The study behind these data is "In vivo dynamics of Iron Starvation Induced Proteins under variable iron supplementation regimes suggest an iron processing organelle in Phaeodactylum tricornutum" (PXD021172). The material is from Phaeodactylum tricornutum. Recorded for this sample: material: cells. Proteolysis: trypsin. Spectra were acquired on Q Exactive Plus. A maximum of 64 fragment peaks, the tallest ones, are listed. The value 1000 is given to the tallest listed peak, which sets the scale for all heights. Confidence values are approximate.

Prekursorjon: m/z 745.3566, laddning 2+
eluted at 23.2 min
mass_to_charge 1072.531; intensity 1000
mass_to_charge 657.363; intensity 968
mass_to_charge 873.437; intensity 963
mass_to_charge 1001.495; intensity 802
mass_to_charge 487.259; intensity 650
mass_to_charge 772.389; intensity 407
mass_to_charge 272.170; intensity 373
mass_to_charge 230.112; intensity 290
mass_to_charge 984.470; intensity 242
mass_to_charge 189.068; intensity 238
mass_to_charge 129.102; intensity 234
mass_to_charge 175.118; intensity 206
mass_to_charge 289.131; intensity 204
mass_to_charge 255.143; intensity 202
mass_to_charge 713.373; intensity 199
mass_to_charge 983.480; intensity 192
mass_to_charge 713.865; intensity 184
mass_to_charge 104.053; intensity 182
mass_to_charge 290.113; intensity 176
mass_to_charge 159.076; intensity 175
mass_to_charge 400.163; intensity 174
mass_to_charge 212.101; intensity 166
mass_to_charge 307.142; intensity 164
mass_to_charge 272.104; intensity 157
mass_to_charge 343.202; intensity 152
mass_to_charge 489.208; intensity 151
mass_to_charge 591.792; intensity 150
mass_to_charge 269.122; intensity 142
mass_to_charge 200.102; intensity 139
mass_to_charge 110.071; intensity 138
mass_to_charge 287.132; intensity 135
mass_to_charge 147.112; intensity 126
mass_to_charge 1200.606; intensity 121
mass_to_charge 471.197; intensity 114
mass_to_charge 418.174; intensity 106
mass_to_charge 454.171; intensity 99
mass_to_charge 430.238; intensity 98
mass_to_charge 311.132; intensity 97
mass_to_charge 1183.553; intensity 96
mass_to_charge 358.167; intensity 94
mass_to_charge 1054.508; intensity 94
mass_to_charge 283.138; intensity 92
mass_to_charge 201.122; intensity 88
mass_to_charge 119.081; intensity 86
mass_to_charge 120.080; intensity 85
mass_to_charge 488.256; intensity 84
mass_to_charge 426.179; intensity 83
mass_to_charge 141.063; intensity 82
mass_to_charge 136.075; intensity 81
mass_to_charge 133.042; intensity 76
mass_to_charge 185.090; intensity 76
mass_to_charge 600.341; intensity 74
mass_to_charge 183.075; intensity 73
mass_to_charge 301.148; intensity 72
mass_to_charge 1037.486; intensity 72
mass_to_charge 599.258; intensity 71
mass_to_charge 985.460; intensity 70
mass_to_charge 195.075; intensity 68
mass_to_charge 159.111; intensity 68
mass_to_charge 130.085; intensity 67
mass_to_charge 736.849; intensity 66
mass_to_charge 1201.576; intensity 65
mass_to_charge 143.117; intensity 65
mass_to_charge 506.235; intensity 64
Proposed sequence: MGTQAQTDGIGSAPR 99%
Formula: C59H100N20O23S
Theoretical neutral mass: 1488.6991 Da
Mass error: -0.3 ppm
Matched intensity: 74%
Bond coverage: 12 of 14
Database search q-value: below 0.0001
Protein: Coatomer subunit alpha (PHATRDRAFT_21929, B7G4Z7)
Protein positions: 373-387
Species: Phaeodactylum tricornutum
Neutral mass: 1488.699 Da
Residues whose order the peaks leave open: M1-G2, S12-A13
Labelled peaks:
1072.531 → y11
657.363 → y7
873.437 → y9
1001.495 → y10
487.259 → y5
772.389 → y8
272.170 → y2
230.112 → internal-TQ
984.470 → y10-17
189.068 → b2
175.118 → y1
255.143 → y2-17
983.480 → y10-18
104.053 → Imm-M
290.113 → b3
159.076 → internal-GT
400.163 → b4-18
212.101 → internal-TQ-18
272.104 → b3-18
489.208 → b5
591.792 → y12-18^2
269.122 → internal-GTQ-18
200.102 → internal-QA
287.132 → internal-GTQ
471.197 → b5-18
418.174 → b4
430.238 → y4
1183.553 → y12-17
358.167 → internal-GTQA
283.138 → internal-TQA-18
141.063 → internal-GT-18
600.341 → y6
301.148 → internal-TQA
599.258 → b6-18